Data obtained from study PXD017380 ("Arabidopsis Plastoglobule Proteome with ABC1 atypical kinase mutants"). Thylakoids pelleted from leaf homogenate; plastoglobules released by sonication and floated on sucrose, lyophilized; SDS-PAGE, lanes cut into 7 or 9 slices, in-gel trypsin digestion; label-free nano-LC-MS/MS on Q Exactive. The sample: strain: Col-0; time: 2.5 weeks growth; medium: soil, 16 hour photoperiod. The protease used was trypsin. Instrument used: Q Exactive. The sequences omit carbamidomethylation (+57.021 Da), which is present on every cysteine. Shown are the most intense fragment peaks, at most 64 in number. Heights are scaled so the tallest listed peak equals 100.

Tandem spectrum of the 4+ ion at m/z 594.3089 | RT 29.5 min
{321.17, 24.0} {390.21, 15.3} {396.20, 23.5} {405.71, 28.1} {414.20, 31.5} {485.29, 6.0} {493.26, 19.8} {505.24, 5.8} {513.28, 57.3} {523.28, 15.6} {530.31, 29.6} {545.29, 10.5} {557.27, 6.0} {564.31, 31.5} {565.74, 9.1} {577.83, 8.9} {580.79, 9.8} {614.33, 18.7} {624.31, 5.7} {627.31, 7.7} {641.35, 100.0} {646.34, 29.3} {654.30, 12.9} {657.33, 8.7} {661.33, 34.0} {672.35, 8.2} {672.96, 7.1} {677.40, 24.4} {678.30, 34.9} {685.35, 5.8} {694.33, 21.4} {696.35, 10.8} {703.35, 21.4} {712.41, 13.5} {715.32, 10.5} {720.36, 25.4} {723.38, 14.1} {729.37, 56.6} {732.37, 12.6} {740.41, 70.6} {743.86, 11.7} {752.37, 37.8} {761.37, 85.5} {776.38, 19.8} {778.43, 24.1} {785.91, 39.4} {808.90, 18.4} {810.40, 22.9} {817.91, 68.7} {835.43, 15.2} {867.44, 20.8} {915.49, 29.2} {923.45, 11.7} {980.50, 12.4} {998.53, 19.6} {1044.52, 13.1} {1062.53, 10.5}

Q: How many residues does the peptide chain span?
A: Peptide length = 21 residues.

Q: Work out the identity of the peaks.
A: 641.35 is b5; 761.37 is y14^2; 740.41 is b6; 817.91 is y15^2; 513.28 is b4; 729.37 is y14-CH4SO^2; 785.91 is y15-CH4SO^2; 752.37 is y14-H2O^2; 646.34 is y12^2; 915.49 is y9; 677.40 is y7; 778.43 is y8; 321.17 is b5^2; 396.20 is b3-H2O; 867.44 is y16^2; 493.26 is y5; 998.53 is y10-CH4SO; 808.90 is y15-H2O^2; 723.38 is b6-NH3; 1044.52 is y10-H2O; 1062.53 is y10; 485.29 is a4; 624.31 is b5-NH3

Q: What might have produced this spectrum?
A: HLYVQVIDDTKM(ox)HTLASASTK
How sure: confident

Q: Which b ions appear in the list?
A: b4, b5 and b6.

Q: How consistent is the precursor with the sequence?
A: The calculated m/z is 594.3072, so the error is +2.8 ppm.

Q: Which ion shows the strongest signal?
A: Assignment for m/z 641.35: b5, i.e. the first 5 residues (HLYVQ), charge 1+.